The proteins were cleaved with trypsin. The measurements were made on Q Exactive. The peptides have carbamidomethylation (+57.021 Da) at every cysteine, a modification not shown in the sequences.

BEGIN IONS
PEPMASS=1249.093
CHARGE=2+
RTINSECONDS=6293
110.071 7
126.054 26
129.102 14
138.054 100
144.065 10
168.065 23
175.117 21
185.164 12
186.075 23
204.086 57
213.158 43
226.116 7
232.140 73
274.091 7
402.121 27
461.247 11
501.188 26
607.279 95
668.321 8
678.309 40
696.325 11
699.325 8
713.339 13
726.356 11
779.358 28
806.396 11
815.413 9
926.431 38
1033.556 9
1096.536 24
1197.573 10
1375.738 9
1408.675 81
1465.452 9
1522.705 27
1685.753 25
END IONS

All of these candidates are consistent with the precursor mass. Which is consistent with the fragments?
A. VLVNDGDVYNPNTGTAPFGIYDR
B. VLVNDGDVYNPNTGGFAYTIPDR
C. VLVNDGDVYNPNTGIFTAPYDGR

C, that is, VLVNDGDVYNPNTGIFTAPYDGR. A count of matched b and y ions gives 7 for A, 7 for B and 12 for C.

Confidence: 0.90
Peak assignments: 175.117 y1, 232.140 y2, 607.279 y5, 678.309 y6, 779.358 y7, 926.431 y8, 1096.536 y10, 1197.573 y11, 1408.675 y13, 1522.705 y14, 1685.753 y15, 213.158 b2, 713.339 b7, 696.325 b7-NH3, 185.164 a2, 402.121 int. NDGD